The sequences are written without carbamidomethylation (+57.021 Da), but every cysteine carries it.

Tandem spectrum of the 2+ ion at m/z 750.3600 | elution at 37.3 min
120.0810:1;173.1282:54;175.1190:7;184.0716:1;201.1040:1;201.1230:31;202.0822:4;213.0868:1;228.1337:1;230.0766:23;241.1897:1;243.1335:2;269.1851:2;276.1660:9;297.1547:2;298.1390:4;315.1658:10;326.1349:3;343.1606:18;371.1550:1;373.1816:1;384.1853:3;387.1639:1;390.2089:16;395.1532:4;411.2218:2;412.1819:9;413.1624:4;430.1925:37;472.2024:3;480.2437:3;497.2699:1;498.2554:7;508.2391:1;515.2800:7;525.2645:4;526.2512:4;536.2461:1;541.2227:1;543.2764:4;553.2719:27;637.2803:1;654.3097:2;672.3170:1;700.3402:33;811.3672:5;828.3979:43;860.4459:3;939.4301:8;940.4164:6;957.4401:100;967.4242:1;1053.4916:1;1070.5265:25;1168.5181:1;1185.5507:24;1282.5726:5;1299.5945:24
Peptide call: SLNDIEQFYNTR
Estimated probability: 99%
Other contenders: none close
Modifications: none | Precursor mass error: +0.2 ppm | Matched intensity: 93% | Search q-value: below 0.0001 | Protein: Eukaryotic initiation factor 4A (NEZAVI_LOCUS6332, A0A9P0H688) | Location: 399-410
Peak annotations: y7 = 957.4401 | a2 = 173.1282 | y6 = 828.3979 | b4 = 430.1925 | y5 = 700.3402 | b2 = 201.1230 | y4 = 553.2719 | y8 = 1070.5265 | y10 = 1299.5945 | y9 = 1185.5507 | ND internal = 230.0766 | LND internal = 343.1606 | y3 = 390.2089 | b3 = 315.1658 | y2 = 276.1660 | b4-H2O = 412.1819 | y7-H2O = 939.4301 | a5 = 515.2800 | y1 = 175.1190 | y7-NH3 = 940.4164 | y6-NH3 = 811.3672 | y10-NH3 = 1282.5726 | b4-NH3 = 413.1624 | b3-NH3 = 298.1390 | b5 = 543.2764 | b5-NH3 = 526.2512 | ND-CO internal = 202.0822 | b5-H2O = 525.2645 | NDIE internal = 472.2024 | b3-H2O = 297.1547 | b6-H2O = 654.3097 | IE internal = 243.1335 | y4-NH3 = 536.2461 | imm F = 120.0810 | LN internal = 228.1337 | b6 = 672.3170 | y8-NH3 = 1053.4916 | y9-NH3 = 1168.5181 | y3-NH3 = 373.1816

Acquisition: In terms of species, the sample is from Nezara viridula. The sample: material: salivary glands; sex and stage: mature female; extract: soluble protein extract, trypsin digest. Proteins were cut into peptides with trypsin. Run on Q Exactive Plus.